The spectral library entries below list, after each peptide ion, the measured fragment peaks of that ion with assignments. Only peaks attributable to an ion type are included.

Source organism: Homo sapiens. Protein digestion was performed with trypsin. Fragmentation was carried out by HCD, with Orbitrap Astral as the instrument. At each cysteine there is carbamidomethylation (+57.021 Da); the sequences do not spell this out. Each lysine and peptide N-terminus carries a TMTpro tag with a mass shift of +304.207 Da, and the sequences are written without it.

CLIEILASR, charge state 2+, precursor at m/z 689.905
158.092=22 [y1-NH3+] | 175.118=57 [y1+] | 245.123=36 [y2-NH3+] | 262.149=20 [y2+] |
305.212=33 [whole tag] | 316.160=19 [y3-NH3+] | 333.190=21 [y3+] | 446.274=22 [y4+] |
448.787=19 [y8-H2O++] | 465.246=25 [b1+] | 559.355=80 [y5+] | 578.326=43 [b2+] |
663.415=12 [a3+] | 792.461=13 [a4+] | 801.483=45 [y7+] | 820.453=100 [b4+] |
914.568=58 [y8+] | 933.541=18 [b5+] | 1046.619=15 [b6+]
P(correct): 99%

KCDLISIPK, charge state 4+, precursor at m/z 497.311
173.128=3 [internal IS-CO] | 183.112=2 [internal IS-H2O] | 201.123=1 [internal IS] | 274.689=24 [y2++] |
305.214=5 [whole tag] | 369.261=5 [b1++] | 449.276=4 [b2++] | 451.320=16 [y1+] |
506.789=86 [b3++] | 548.373=100 [y2+] | 563.331=37 [b4++] | 619.872=7 [b5++] |
654.382=30 [b6-H2O++] | 663.391=15 [b6++] | 710.929=6 [b7-H2O++] | 719.930=20 [b7++]
P(correct): 99%

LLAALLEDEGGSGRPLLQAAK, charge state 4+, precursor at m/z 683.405
227.175=6 [internal LL] | 242.150=4 [internal LQ] | 243.133=6 [internal LE] | 245.075=13 [internal ED] |
305.214=11 [whole tag] | 358.158=11 [internal LED] | 390.302=5 [a1+] | 418.298=11 [b1+] |
451.319=26 [y1+] | 522.356=24 [y2+] | 522.837=4 [y7++] | 531.382=17 [b2+] |
593.391=9 [y3+] | 602.418=47 [b3+] | 629.399=7 [y9++] | 672.915=4 [y10++] |
673.456=100 [b4+] | 701.427=10 [y11++] | 729.937=47 [y12++] | 758.543=6 [a5+] |
785.455=9 [y13-H2O++] | 786.539=61 [b5+] | 794.457=24 [y13++] | 843.967=5 [b14++] |
851.970=30 [y14++] | 899.623=9 [b6+] | 907.495=5 [y15-H2O++] | 916.492=9 [y15++] |
949.033=4 [b16++] | 973.031=4 [y16++] | 1005.577=4 [b17++] | 1044.673=5 [y7+]
P(correct): 99%